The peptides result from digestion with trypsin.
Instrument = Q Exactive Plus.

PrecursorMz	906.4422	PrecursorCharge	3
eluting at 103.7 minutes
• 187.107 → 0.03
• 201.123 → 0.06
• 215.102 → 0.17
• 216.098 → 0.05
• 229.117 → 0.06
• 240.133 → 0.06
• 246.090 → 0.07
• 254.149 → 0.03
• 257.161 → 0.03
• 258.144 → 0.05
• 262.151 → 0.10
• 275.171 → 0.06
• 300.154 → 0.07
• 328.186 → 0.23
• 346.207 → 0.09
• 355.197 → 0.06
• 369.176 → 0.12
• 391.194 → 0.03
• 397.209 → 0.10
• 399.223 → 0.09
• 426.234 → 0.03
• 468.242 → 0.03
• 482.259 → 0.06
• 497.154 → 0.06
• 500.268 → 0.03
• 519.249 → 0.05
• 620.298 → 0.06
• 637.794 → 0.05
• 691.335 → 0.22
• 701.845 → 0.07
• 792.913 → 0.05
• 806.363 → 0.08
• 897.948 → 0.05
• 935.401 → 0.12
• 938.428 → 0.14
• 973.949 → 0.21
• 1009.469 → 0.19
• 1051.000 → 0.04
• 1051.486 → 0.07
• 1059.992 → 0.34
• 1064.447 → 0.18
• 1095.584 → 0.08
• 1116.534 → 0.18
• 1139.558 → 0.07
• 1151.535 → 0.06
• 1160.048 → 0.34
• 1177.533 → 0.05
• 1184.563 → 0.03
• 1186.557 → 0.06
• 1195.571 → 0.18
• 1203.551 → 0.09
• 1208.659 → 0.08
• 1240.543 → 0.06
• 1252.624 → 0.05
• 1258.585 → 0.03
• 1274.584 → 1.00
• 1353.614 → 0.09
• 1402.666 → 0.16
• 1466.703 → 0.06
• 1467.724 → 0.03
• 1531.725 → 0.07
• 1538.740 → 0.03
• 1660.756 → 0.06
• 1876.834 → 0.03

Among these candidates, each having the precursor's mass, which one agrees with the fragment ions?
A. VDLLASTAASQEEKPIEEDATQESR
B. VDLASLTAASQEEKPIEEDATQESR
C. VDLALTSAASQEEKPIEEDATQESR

VDLASLTAASQEEKPIEEDATQESR, option B.

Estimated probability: 99%
Marked peaks: 187.11 a2, 201.12 int. SL, 215.10 b2, 216.10 int. SQ, 229.12 int. DL, 240.13 int. EK-H2O, 258.14 int. EK, 262.15 y2, 300.15 int. DLA, 328.19 b3, 355.20 int. EKP, 391.19 y3, 399.22 b4, 468.24 b5-H2O, 519.25 y4, 620.30 y5, 637.79 y11²⁺, 691.34 y6, 701.85 y12²⁺, 806.36 y7, 935.40 y8, 938.43 y16²⁺, 973.95 y17²⁺, 1009.47 y18²⁺, 1051.49 y19-NH3²⁺, 1059.99 y19²⁺, 1064.45 y9, 1116.53 y20²⁺, 1151.54 y21-NH3²⁺, 1160.05 y21²⁺, 1177.53 y10, 1186.56 y22-H2O²⁺, 1195.57 y22²⁺, 1274.58 y11, 1402.67 y12, 1531.73 y13, 1660.76 y14